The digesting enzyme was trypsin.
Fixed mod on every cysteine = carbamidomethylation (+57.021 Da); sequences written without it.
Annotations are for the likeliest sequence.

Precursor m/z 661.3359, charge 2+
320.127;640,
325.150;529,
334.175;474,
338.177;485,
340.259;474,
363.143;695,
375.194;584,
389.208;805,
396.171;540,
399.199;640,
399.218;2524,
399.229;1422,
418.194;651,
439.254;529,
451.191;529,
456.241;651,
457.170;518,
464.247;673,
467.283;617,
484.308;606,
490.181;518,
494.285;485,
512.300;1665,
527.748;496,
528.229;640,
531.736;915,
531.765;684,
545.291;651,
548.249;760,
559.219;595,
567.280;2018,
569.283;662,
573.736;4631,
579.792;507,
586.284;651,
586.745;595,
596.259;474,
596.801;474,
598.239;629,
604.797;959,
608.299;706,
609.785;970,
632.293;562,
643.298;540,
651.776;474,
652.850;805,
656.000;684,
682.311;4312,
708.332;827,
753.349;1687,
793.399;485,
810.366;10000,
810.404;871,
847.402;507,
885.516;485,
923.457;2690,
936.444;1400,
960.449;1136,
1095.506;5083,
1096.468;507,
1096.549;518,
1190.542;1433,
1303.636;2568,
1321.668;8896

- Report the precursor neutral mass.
  1320.657 Da, calculated as (m/z − 1.00728) × 2.

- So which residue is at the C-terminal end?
  Arginine, i.e. R.

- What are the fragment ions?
  y8 = 810.366, prec = 1321.668, y11 = 1095.506, y6 = 682.311, y9 = 923.457, IGDL internal = 399.218, y5 = 567.280, y7 = 753.349, b5 = 512.300, b4 = 399.229, y12^2 = 604.797, y11^2 = 548.249, a5 = 484.308, y2 = 338.177, b5-H2O = 494.285

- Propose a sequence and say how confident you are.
  LIGDLGADGATYR
Estimated confidence: confident, 99%